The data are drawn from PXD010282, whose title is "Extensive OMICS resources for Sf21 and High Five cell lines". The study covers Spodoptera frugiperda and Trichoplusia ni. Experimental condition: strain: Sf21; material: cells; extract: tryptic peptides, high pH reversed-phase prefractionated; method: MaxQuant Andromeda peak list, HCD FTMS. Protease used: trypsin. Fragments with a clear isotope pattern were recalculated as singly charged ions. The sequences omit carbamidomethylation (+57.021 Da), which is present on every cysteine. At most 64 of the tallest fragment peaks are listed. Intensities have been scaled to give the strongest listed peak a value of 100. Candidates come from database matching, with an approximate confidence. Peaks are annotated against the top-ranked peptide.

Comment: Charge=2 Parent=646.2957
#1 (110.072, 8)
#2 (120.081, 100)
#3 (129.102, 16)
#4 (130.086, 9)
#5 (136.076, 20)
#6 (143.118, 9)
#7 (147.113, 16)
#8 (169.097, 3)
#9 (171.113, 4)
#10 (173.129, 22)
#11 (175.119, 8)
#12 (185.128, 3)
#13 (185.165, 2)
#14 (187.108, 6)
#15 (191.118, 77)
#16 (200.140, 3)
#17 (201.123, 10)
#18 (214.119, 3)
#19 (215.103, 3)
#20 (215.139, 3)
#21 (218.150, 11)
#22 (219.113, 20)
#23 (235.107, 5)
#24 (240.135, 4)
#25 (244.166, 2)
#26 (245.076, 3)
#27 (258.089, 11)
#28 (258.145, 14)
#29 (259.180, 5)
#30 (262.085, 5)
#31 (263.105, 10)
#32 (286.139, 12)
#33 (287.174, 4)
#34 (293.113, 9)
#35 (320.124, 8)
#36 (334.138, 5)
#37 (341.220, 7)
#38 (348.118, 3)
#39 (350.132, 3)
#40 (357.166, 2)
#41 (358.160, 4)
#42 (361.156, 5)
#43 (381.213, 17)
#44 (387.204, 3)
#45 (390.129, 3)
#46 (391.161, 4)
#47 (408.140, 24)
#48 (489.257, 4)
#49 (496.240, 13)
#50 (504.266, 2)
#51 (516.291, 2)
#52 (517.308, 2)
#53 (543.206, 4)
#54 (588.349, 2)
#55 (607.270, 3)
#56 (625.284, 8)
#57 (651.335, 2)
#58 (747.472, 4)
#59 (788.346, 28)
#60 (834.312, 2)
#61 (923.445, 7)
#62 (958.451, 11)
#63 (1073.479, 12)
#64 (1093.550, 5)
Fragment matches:
m/z 147.11: y_1
m/z 218.15: y_2
m/z 381.21: y_3
m/z 496.24: y_4
m/z 625.28: y_5
m/z 788.35: y_6
m/z 958.45: y_8
m/z 1073.48: y_9
m/z 219.11: b_2
m/z 334.14: b_3
m/z 391.16: b_4
m/z 129.10: y_1-H2O
m/z 130.09: y_1-NH3
m/z 200.14: y_2-H2O
m/z 201.12: y_2-NH3
m/z 607.27: y_5-H2O
m/z 191.12: a_2
m/z 143.12: int GI-CO
m/z 171.11: int GI
m/z 235.11: int YA
m/z 245.08: int ED
m/z 263.11: int FD
m/z 286.14: int DGI
m/z 293.11: int YE
m/z 320.12: int FDG
m/z 350.13: int DYA
m/z 390.13: int YED-H2O
m/z 408.14: int YED
m/z 120.08: immonium F
m/z 136.08: immonium Y
Leading candidate: AFDGIYEDYAK (99%)
Intensity explained: 74% | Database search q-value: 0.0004 | Order not fixed by the main ion series: A1-F2